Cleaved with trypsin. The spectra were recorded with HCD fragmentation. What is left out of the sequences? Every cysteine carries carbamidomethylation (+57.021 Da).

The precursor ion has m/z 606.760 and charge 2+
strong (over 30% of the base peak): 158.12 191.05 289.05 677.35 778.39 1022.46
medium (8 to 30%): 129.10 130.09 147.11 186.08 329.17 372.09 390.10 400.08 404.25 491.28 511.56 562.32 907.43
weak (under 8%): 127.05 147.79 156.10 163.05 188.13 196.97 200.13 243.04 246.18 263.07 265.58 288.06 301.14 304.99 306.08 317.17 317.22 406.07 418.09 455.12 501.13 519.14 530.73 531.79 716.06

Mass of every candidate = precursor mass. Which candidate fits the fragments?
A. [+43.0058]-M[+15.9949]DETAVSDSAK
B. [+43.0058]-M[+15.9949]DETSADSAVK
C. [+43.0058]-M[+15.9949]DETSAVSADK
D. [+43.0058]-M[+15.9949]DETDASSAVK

D fits best. b and y ions matched in the spectrum: 7 for A, 10 for B, 7 for C and 12 for D.

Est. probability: 0.99
Assigned peaks: y1-H2O = 129.10 | y1-NH3 = 130.09 | y1 = 147.11 | a1 = 163.05 | b1 = 191.05 | y2 = 246.18 | b2-H2O = 288.06 | b2 = 306.08 | y3 = 317.22 | y4 = 404.25 | y5 = 491.28 | y6 = 562.32 | y7 = 677.35 | y8 = 778.39 | y9 = 907.43 | y10 = 1022.46